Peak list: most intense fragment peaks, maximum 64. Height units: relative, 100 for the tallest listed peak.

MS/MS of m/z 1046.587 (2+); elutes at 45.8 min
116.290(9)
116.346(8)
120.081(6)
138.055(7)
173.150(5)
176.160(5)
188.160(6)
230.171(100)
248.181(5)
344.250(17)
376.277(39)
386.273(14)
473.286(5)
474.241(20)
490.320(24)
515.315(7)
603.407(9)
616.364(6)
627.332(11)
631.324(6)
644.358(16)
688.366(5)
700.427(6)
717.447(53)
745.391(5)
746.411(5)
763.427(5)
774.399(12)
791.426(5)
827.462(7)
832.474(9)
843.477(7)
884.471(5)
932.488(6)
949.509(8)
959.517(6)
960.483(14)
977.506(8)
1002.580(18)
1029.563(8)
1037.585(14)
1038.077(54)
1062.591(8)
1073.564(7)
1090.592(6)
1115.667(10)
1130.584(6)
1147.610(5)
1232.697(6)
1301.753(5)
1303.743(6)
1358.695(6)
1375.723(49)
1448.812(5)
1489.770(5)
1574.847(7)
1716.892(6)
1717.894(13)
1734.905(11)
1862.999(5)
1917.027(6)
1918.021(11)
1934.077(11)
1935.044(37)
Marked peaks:
376.277 → y1 +K[+229.1629]
490.320 → y2 +N
603.407 → y3 +L
717.447 → y4 +N
832.474 → y5 +D
473.286 → y6++ +L
1002.580 → y7 +G
1115.667 → y8 +L
1301.753 → y9 +W
1448.812 → y10 +F
386.273 → b1 +[+229.1629]-R
515.315 → b2 +E
644.358 → b3 +E
791.426 → b4 +F
977.506 → b5 +W
1090.592 → b6 +L
1147.610 → b7 +G
1375.723 → b9 +LD
688.366 → b9++
1489.770 → b10 +N
745.391 → b10++
1716.892 → b12 +LN
700.427 → y4-NH3
627.332 → b3-NH3
774.399 → b4-NH3
960.483 → b5-NH3
1073.564 → b6-NH3
1130.584 → b7-NH3
1358.695 → b9-NH3
616.364 → a3
763.427 → a4
949.509 → a5
1062.591 → a6
1037.585 → precursor-H2O++
1038.077 → precursor-NH3++
120.081 → imm. F
230.171 → tag ion
Proposed sequence: [+229.1629]-REEFWLGLDNLNK[+229.1629]
How sure: 0.99
PTMs: a TMT 6/10/11-plex tag on the N-terminus and a TMT 6/10/11-plex tag on K13; Formula: C90[13C]8H152N22[15N]2O26; Explained intensity: 70%; Cleavages seen: 12 of 12; From protein: Tenascin (TNC, P24821); Neutral mass: 2091.159 Da

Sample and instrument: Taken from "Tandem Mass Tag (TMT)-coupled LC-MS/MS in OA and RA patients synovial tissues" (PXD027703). Source species: Homo sapiens. Recorded for this sample: run type: fraction series; material: synovial tissue; mixed groups: rheumatoid arthritis pools and osteoarthritis pools; extract: high pH reversed-phase peptide fraction. The peptides come from proteins digested with trypsin. Measured on Q Exactive (HCD).